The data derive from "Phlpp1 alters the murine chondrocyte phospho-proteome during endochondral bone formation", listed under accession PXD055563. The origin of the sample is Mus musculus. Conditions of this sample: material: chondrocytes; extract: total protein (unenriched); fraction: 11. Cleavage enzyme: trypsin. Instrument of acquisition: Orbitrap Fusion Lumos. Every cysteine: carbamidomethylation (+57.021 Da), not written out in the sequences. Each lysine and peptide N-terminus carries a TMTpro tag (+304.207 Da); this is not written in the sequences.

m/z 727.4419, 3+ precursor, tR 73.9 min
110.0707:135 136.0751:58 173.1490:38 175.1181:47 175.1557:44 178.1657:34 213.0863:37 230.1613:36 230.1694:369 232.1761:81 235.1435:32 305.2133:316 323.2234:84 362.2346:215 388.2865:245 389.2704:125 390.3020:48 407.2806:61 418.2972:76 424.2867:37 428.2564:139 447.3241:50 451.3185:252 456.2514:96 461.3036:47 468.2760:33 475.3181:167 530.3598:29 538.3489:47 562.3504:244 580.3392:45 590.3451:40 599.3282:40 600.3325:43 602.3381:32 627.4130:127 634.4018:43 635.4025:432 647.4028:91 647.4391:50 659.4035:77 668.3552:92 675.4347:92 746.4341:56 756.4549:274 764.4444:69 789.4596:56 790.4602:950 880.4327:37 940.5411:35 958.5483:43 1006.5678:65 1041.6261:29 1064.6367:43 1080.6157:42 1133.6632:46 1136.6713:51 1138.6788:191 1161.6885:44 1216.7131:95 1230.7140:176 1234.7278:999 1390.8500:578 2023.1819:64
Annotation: 451.3185 (y1) | 538.3489 (y2) | 635.4025 (y3) | 764.4444 (y4) | 647.4028 (y6^2) | 1390.8500 (y7) | 362.2346 (b1) | 475.3181 (b2) | 562.3504 (b3) | 675.4347 (b4) | 790.4602 (b5) | 746.4341 (y4-18) | 447.3241 (a2) | 647.4391 (a4) | 627.4130 (PPK internal) | 659.4035 (PKE internal) | 756.4549 (PPKE internal) | 940.5411 (PPKEPS internal) | 305.2133 (intact tag)
Possible peptides:
  GLSLDPPKEPSK | very strong
Molecular formula: C80[13C]21H169N17[15N]6O28 | Error: +0.2 ppm | Matched intensity: 49% | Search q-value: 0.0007 | Species: Mus musculus